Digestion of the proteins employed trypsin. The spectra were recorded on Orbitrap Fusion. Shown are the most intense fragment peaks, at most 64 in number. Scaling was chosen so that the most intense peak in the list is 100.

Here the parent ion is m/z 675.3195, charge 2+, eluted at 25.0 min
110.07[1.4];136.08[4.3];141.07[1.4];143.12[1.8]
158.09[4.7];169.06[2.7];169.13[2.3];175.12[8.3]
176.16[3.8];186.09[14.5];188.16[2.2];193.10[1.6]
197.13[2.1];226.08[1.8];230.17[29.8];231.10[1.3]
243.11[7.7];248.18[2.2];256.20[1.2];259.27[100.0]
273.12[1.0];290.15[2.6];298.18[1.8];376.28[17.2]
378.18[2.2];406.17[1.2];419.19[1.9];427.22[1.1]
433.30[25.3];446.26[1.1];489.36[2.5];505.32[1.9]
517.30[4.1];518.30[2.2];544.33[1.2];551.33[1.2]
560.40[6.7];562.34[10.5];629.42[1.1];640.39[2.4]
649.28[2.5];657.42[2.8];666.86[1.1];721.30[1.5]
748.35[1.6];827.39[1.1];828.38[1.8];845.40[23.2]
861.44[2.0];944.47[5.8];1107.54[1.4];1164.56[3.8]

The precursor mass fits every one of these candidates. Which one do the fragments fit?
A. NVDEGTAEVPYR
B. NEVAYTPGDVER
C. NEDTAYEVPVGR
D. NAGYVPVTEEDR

NAGYVPVTEEDR, choice D. Per candidate, the matched b and y ions number 1 for A, 1 for B, 1 for C and 12 for D.

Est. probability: 99%
What each peak is:
136.08 immonium Y
158.09 a2
169.06 b2-NH3
175.12 y1
186.09 b2
226.08 b3-NH3
243.11 b3
273.12 y2-NH3
290.15 y2
298.18 internal PVT
378.18 a4
406.17 b4
419.19 y3
427.22 internal PVTE
649.28 y5
748.35 y6
827.39 y7-H2O
828.38 y7-NH3
845.40 y7
944.47 y8
1107.54 y9
1164.56 y10